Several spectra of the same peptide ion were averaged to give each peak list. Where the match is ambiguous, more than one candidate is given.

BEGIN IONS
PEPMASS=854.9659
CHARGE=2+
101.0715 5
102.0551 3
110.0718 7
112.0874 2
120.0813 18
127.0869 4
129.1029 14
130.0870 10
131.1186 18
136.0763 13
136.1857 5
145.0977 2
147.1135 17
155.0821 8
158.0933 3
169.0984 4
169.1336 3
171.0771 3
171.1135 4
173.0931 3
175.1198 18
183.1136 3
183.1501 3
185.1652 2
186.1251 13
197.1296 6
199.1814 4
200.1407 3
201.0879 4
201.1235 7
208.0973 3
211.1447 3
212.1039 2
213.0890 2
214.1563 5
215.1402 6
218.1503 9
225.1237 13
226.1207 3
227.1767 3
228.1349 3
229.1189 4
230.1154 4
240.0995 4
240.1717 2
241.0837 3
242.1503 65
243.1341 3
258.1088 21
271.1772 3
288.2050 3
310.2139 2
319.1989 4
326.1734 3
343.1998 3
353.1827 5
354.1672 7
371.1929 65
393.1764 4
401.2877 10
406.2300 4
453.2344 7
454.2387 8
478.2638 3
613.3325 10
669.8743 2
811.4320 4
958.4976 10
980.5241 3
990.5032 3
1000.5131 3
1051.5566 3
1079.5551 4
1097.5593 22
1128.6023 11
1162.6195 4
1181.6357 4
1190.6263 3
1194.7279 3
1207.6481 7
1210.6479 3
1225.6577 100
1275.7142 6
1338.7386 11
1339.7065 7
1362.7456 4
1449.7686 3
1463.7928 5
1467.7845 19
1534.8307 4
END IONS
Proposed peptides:
* IQELPGIFAQALSTAK plus a sodium ion in place of a proton (+21.982 Da), site not determined - 99%
Identified fragments: [(1225.66, "y12"), (371.19, "b3"), (242.15, "b2"), (258.11, "internal-QE"), (1467.78, "y14"), (120.08, "imm F"), (225.12, "b2-NH3"), (1128.60, "y11"), (1338.74, "y13"), (958.50, "y9"), (613.33, "y12(2+)"), (155.08, "internal-PG"), (1207.65, "y12-H2O"), (354.17, "b3-NH3"), (201.12, "internal-LS"), (215.14, "internal-EL-CO"), (353.18, "b3-H2O"), (214.16, "a2"), (101.07, "imm Q"), (230.12, "internal-QE-CO"), (811.43, "y8"), (171.11, "internal-GI"), (240.10, "internal-QE-H2O"), (127.09, "internal-PG-CO"), (183.15, "internal-LP-CO"), (102.06, "imm E"), (173.09, "internal-TA"), (183.11, "internal-LS-H2O"), (243.13, "internal-EL"), (1449.77, "y14-H2O"), (343.20, "a3"), (211.14, "internal-LP"), (669.87, "y13(2+)"), (145.10, "internal-TA-CO")]

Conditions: The sample is from Escherichia coli. Fragmentation was done with HCD.